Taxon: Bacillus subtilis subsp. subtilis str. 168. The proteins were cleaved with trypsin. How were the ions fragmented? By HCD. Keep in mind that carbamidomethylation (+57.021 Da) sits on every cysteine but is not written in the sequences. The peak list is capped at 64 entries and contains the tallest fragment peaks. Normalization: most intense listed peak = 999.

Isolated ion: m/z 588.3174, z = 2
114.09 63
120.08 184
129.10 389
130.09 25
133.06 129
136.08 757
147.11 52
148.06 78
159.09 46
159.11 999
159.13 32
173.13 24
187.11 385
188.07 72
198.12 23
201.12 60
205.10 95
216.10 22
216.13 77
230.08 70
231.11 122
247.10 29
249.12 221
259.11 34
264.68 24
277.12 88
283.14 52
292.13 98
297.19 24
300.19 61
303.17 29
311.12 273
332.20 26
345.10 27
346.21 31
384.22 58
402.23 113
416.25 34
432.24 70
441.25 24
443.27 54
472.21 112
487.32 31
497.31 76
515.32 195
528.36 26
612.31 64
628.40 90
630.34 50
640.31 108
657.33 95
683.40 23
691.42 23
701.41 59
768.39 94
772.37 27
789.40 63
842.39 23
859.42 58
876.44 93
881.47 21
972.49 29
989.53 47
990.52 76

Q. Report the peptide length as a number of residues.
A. The peptide is 11 residues long.

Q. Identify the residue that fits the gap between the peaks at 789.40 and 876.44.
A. Here the gap is 87.04, a match for serine (S) with its residue mass of 87.03.

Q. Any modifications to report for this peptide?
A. No, none to report.

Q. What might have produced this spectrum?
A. SVLSSKVIDNN [near certain]

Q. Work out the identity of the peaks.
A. {"133.06": "y1+", "159.11": "a2+", "187.11": "b2+", "230.08": "y2-NH3+", "247.10": "y2+", "300.19": "b3+", "303.17": "internal SSK", "345.10": "y3-NH3+", "402.23": "internal SSKV", "416.25": "internal LSSK", "683.40": "b7-H2O+", "701.41": "b7+", "772.37": "y7-NH3+", "789.40": "y7+", "859.42": "y8-NH3+", "876.44": "y8+", "972.49": "y9-NH3+", "989.53": "y9+"}